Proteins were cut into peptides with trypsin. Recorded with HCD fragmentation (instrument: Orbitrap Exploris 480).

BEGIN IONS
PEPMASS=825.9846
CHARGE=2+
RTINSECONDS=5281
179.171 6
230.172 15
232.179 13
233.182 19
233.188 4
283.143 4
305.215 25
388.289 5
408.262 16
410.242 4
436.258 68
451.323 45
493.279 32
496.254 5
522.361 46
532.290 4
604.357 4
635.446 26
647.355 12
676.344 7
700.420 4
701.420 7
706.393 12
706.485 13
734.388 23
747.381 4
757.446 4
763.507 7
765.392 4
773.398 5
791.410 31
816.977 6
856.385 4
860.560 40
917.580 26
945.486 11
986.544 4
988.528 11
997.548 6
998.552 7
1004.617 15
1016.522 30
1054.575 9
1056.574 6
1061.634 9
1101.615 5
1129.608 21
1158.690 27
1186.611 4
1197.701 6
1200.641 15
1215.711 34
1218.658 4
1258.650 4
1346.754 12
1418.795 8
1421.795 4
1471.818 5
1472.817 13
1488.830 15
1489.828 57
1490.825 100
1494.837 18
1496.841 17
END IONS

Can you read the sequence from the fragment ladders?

The neutral mass is 1649.955 Da for the 2+ precursor at m/z 825.9846.

y series | from C-terminus | start H2O + H+ (19.018):
y1 451.323: +432.305 = K(+304.21)
y2 522.361: +71.038 = A
y3 635.446: +113.085 = L/I
y4 706.485: +71.039 = A
y5 763.507: +57.022 = G
y6 860.560: +97.053 = P
y7 917.580: +57.020 = G
y8 1004.617: +87.037 = S
y9 1061.634: +57.017 = G
y10 1158.690: +97.056 = P
y11 1215.711: +57.021 = G
How far from the last y ion to MH+? 435.25 = M with the terminal +304.21

b ladder from the N-terminus, baseline proton = 1.007:
b1 436.258: +435.251 = M with the terminal +304.21
b2 493.279: +57.021 = G
b4 647.355: +154.076 = a gap (could be G + P, in either order)
b5 734.388: +87.033 = S
b6 791.410: +57.022 = G
b8 945.486: +154.076 = a gap (could be G + P, in either order)
b9 1016.522: +71.036 = A
b10 1129.608: +113.086 = L/I
b11 1200.641: +71.033 = A
Last b ion to MH+ minus water: 432.31 = K(+304.21)

For the matched peptide, (+304.21)-MGPGSGPGALAK(+304.21), the calculated mass is 1649.942 Da. These steps cannot tell L from I.

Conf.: 0.99
Peak identities:
283.143 int. GPGA
305.215 intact tag
408.262 a1
410.242 int. PGALA
436.258 b1
451.323 y1
493.279 b2
522.361 y2
635.446 y3
647.355 b4
706.393 a5
706.485 y4
734.388 b5
763.507 y5
773.398 b6-H2O
791.410 b6
816.977 precursor-H2O(2+)
860.560 y6
917.580 y7
945.486 b8
988.528 a9
1004.617 y8
1016.522 b9
1061.634 y9
1101.615 a10
1129.608 b10
1158.690 y10
1197.701 y11-H2O
1200.641 b11
1215.711 y11